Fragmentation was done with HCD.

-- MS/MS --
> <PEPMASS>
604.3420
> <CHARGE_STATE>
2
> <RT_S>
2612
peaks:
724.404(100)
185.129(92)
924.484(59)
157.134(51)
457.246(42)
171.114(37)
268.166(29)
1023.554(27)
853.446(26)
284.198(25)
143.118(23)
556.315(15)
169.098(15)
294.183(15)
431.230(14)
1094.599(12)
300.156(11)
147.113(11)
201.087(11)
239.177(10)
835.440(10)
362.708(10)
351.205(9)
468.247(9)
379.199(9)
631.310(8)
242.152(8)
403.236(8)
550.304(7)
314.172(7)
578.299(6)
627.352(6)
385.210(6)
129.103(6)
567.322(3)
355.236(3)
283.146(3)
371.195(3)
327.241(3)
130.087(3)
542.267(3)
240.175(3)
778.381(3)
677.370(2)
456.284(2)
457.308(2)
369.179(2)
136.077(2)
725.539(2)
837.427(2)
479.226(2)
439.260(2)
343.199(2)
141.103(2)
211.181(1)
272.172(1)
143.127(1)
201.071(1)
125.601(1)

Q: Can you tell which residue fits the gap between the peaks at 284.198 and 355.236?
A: Subtraction gives 71.038, which matches the residue mass of alanine (A) (71.037).

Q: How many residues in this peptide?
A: 11 amino acid residues.

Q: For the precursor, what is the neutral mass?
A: With 1.00728 as the proton mass, (m/z − 1.00728) × 2 = 1206.669 Da.

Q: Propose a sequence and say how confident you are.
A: LAVAEPAVYFK (almost certain)

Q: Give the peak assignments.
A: 147.11 is y(1), 294.18 is y(2), 457.25 is y(3), 556.32 is y(4), 627.35 is y(5), 724.40 is y(6), 362.71 is y(6)++, 853.45 is y(7), 924.48 is y(8), 1023.55 is y(9), 1094.60 is y(10), 185.13 is b(2), 284.20 is b(3), 355.24 is b(4), 129.10 is y(1)-H2O, 130.09 is y(1)-NH3, 835.44 is y(7)-H2O, 157.13 is a(2), 327.24 is a(4), 141.10 is int PA-CO, 143.12 is int AV-CO, 169.10 is int PA, 171.11 is int AV, 201.09 is int AE, 242.15 is int AVA, 268.17 is int PAV, 300.16 is int VAE, 369.18 is int AEPA, 371.20 is int AVAE, 431.23 is int PAVY, 578.30 is int PAVYF, 136.08 is immonium Y